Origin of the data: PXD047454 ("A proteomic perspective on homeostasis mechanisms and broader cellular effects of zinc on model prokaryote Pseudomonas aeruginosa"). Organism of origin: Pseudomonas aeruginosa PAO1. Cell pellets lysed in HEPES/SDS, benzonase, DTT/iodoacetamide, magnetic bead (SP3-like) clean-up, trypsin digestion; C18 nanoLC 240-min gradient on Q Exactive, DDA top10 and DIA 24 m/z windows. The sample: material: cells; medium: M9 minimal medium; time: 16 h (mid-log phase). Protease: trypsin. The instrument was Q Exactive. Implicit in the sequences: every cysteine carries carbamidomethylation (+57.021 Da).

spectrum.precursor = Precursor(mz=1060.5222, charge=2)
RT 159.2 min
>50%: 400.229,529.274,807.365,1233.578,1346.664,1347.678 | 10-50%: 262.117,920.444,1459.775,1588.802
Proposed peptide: FNQAAELLQNAIYDEPQR
Confidence in the match: confident
Close rivals: none in contention
Molecular formula: C93H142N26O31
Precursor error: -1.7 ppm
Backbone bonds with an ion: 8 of 17
Protein match: Motility hub protein FimV (fimV, Q9HZA6)
Protein positions: 560-577
Protein's organism: Pseudomonas aeruginosa
Order taken from the database: F1-N2, Q3-A5, E6-L7, Q9-A11, Y13-D14, P16-R18
Interpreted peaks:
m/z 262.117: b2
m/z 400.229: y3
m/z 529.274: y4
m/z 807.365: y6
m/z 920.444: y7
m/z 1233.578: y10
m/z 1346.664: y11
m/z 1588.802: y13